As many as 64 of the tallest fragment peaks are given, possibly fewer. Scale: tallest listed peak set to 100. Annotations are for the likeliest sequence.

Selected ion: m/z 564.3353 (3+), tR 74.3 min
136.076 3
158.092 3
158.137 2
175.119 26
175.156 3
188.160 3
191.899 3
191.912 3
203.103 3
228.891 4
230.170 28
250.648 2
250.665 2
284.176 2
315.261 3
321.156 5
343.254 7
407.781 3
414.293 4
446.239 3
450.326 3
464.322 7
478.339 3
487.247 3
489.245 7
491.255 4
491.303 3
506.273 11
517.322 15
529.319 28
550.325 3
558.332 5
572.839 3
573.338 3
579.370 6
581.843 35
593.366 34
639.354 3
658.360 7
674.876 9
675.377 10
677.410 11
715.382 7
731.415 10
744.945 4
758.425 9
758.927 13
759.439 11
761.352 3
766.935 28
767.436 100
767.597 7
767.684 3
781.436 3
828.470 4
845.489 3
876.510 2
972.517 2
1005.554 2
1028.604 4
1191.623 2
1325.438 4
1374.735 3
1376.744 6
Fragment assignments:
y8++ 581.843
b7++ 593.366
b3 529.319
whole tag 230.170
y1 175.119
y7++ 517.322
b9++ 677.410
y4 506.273
y10++ isotope 675.377
y10++ 674.876
b1 343.254
b5 715.382
y4-NH3 489.245
b4 658.360
parent-H2O+++ 558.332
y2-NH3 321.156
b2 414.293
b6 828.470
y8-H2O++ isotope 573.338
y9++ 639.354
y1-NH3 158.092
a1 315.261
Imm-Y 136.076
y8-H2O++ 572.839
Peptide: (tmt)-LADEGLK(tmt)PAYR
P(correct): 0.99
Modified residues: a TMT 6/10/11-plex tag on the N-terminus and a TMT 6/10/11-plex tag on K7; Formula: C71[13C]8H129N17[15N]2O21; Monoisotopic mass: 1689.9820 Da; Precursor error: +1.3 ppm; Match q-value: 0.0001; Protein match: Ribose-5-phosphate isomerase A (rpiA, A0AAP8LUV6); Taxon: Lacticaseibacillus rhamnosus; Order not fixed by the main ion series: P8-A9

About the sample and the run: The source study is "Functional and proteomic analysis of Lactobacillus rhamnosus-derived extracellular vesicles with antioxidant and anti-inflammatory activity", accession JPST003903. organism=Lacticaseibacillus rhamnosus. The sample: strain: BS-Pro-8 (KCTC 15876BP); material: bacterial vesicles (extracellular vesicles and cell-derived vesicles, pooled); method: TMT 6-plex, nano-LC C18, Orbitrap Exploris 480; tmt channels: extracellular vesicles and cell-derived vesicles. Protease used: trypsin. Fragmented by HCD.